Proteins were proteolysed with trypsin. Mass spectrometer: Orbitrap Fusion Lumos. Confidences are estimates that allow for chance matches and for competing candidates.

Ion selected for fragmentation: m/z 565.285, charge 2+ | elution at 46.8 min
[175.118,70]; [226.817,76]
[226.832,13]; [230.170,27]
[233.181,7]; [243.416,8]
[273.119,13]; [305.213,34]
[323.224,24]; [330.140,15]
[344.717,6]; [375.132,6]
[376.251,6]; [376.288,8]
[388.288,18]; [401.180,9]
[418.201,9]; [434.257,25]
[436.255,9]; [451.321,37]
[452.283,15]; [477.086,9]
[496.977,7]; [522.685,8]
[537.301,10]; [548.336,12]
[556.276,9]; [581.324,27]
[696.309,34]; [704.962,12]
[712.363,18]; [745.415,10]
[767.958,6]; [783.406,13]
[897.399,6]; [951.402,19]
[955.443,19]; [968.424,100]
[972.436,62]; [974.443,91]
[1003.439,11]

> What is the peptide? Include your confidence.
{"[TMTpro]-EFMAGDR": "95%"}

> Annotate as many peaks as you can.
175.118 y1, 418.201 y4, 696.309 y6, 434.257 b1, 581.324 b2, 712.363 b3, 783.406 b4, 955.443 b6, 273.119 y2-NH3, 330.140 y3-NH3, 401.180 y4-NH3, 556.276 prec-H2O 2+, 375.132 internal MAGD, 305.213 whole tag

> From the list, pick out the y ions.
y1, y4 and y6.

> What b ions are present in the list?
b1, b2, b3, b4 and b6.

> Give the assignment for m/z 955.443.
The signal at m/z 955.443 is annotated b6: the first 6 residues (EFMAGD), charge 1+.